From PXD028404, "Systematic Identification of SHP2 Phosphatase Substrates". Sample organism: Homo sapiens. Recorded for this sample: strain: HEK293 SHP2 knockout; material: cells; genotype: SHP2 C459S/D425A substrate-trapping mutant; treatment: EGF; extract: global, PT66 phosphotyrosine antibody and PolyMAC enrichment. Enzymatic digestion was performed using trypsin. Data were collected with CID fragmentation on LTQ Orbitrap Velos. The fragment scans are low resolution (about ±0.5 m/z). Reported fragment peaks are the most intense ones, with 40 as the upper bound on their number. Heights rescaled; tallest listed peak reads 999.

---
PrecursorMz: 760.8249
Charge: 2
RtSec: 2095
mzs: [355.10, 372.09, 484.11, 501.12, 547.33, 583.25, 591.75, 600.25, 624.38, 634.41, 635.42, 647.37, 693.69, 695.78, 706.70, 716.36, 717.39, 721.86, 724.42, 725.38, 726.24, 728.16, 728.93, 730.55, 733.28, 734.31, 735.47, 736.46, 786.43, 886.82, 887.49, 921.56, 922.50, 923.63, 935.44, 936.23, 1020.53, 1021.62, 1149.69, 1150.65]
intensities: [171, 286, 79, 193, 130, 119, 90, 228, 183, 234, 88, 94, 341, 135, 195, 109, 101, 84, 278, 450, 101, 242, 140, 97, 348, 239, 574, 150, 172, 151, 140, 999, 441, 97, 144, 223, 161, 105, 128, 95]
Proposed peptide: Y[Phospho]QEVWTSSTSPR (99%)
Modified residues: phosphorylation on Y1
Elemental formula: C63H94N17O25P
Precursor mass error: +0.5 ppm
Explained intensity: 54%
Cleavages seen: 6 of 11
From protein: Inactive tyrosine-protein kinase PEAK1 (PEAK1, Q9H792)
Position in protein: 531-542
Taxon: Homo sapiens
Measured neutral mass: 1519.635 Da
Annotated peaks: 355.10: b2-NH3+, 372.09: b2+, 484.11: b3-NH3+, 501.12: b3+, 547.33: y5+, 583.25: b4-NH3+, 600.25: b4+, 634.41: y6+, 635.42: y6+ isotope, 735.47: y7+, 736.46: y7+ isotope, 786.43: b5+, 887.49: b6+, 921.56: y8+, 922.50: y8+ isotope, 1020.53: y9+, 1021.62: y9+ isotope, 1149.69: y10+, 1150.65: y10+ isotope